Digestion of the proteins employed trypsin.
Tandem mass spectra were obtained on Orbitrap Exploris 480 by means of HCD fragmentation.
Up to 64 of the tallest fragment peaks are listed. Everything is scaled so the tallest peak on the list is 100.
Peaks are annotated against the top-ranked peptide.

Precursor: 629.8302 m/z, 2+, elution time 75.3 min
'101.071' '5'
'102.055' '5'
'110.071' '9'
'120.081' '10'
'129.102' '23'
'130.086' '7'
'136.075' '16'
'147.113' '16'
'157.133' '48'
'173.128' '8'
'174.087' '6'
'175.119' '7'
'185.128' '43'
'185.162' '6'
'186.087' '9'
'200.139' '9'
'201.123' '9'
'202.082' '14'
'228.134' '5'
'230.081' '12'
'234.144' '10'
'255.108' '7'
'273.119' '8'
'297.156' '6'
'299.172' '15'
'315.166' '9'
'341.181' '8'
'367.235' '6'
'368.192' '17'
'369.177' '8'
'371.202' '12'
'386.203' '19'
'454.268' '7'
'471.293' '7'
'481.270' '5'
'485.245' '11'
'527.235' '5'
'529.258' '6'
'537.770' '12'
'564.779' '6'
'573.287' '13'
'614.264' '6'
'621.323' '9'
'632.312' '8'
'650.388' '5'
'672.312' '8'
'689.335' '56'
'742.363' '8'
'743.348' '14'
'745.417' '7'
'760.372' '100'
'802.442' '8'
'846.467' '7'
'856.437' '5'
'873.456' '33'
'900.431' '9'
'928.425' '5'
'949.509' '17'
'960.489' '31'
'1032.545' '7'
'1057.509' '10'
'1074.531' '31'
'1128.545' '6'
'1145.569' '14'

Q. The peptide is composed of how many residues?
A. The peptide is 12 residues long.

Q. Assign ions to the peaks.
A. 147.11: y1 +K, 234.14: y2 +S, 371.20: y3 +H, 485.25: y4 +N, 632.31: y5 +F, 689.34: y6 +G, 760.37: y7 +A, 873.46: y8 +L, 960.49: y9 +S, 1074.53: y10 +N, 537.77: y10^2+, 1145.57: y11 +A, 573.29: y11^2+, 185.13: b2 +IA, 299.17: b3 +N, 386.20: b4 +S, 129.10: y1-H2O, 130.09: y1-NH3, 672.31: y6-NH3, 742.36: y7-H2O, 743.35: y7-NH3, 856.44: y8-NH3, 1057.51: y10-NH3, 529.26: y10-NH3^2+, 1128.55: y11-NH3, 564.78: y11-NH3^2+, 368.19: b4-H2O, 369.18: b4-NH3, 157.13: a2, 621.32: p-NH3^2+, 173.13: internal SL-CO, 174.09: internal NS-CO, 186.09: internal AN, 201.12: internal SL, 202.08: internal NS, 255.11: internal ANS-H2O, 273.12: internal ANS, 297.16: internal NSL-H2O, 315.17: internal NSL, 110.07: immonium H, 120.08: immonium F

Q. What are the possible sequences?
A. IANSLAGFNHSK [99%]